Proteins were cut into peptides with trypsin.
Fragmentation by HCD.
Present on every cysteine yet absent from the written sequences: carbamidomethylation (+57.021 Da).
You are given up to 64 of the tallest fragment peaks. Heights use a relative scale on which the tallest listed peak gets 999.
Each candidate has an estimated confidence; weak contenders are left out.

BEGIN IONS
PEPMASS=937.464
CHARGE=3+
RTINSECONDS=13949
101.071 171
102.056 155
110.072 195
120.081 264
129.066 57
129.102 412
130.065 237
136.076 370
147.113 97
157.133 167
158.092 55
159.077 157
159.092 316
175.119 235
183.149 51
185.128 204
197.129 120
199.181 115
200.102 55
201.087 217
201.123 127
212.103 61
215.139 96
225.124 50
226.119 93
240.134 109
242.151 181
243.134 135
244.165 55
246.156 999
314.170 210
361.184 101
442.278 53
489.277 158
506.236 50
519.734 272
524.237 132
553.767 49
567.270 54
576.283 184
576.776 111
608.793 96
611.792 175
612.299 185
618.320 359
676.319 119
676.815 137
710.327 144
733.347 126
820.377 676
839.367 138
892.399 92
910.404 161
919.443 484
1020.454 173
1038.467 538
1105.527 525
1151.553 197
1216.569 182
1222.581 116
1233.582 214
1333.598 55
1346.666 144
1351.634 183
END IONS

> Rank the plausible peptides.
ESVAHWEAQIAEIIQWVSDEKDAR
ID confidence: 99%

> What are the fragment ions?
101.071 [Imm-Q], 102.056 [a1], 110.072 [Imm-H], 157.133 [int IA-CO], 158.092 [y1-NH3], 159.092 [Imm-W], 175.119 [y1], 185.128 [int IA], 200.102 [int AQ], 201.087 [int EA], 215.139 [int EI-CO], 225.124 [int EI-H2O], 242.151 [int QI], 243.134 [int EI], 246.156 [y2], 314.170 [int IAE], 361.184 [y3], 489.277 [y4], 506.236 [b5-H2O], 519.734 [b9++], 567.270 [b10-H2O++], 576.283 [b10++], 611.792 [b11++], 612.299 [b11++ iso1], 618.320 [y5], 676.319 [b12++], 676.815 [b12++ iso1], 710.327 [b6], 733.347 [y6], 820.377 [y7], 839.367 [b7], 892.399 [b8-H2O], 910.404 [b8], 919.443 [y8], 1020.454 [b9-H2O], 1038.467 [b9], 1105.527 [y9], 1151.553 [b10], 1216.569 [y10-NH3], 1222.581 [b11], 1233.582 [y10], 1333.598 [b12-H2O], 1346.666 [y11], 1351.634 [b12]

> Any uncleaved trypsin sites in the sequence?
After K21; 1 in total.

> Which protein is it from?
Serine/threonine-protein kinase MRCK beta (CDC42BPB, Q9Y5S2), residues 809 to 832.